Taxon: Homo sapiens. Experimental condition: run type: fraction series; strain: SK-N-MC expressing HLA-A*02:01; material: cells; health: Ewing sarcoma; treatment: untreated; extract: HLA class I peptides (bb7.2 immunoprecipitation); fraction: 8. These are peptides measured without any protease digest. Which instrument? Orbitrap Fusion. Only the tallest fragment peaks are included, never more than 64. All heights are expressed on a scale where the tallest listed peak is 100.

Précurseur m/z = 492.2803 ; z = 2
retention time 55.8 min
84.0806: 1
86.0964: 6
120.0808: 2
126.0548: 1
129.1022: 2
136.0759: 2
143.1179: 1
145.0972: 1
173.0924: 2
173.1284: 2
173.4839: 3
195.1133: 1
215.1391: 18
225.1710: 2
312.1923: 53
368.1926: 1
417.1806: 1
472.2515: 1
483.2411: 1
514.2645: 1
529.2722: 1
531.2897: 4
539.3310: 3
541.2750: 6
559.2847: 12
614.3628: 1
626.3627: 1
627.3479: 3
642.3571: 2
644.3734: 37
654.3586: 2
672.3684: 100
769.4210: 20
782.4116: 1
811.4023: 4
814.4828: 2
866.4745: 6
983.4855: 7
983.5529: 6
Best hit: RLDSSLPPV [0.99]
Mods: none
Molecular formula: C43H74N12O14
Precursor error: +1.3 ppm
Explained intensity: 85%
Cleavages seen: 5 of 8
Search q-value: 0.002
Protein: Telomere length regulation protein TEL2 homolog (TELO2, Q9Y4R8)
Order not fixed by the main ion series: R1-S4
Peak labels: 86.10 = immonium L/I, 195.11 = internal-PP, 215.14 = y2, 312.19 = y3, 368.19 = b3-NH3, 472.25 = b4, 531.29 = a5, 541.28 = b5-H2O, 559.28 = b5, 644.37 = a6, 654.36 = b6-H2O, 672.37 = b6, 769.42 = b7, 866.47 = b8, 983.55 = precursor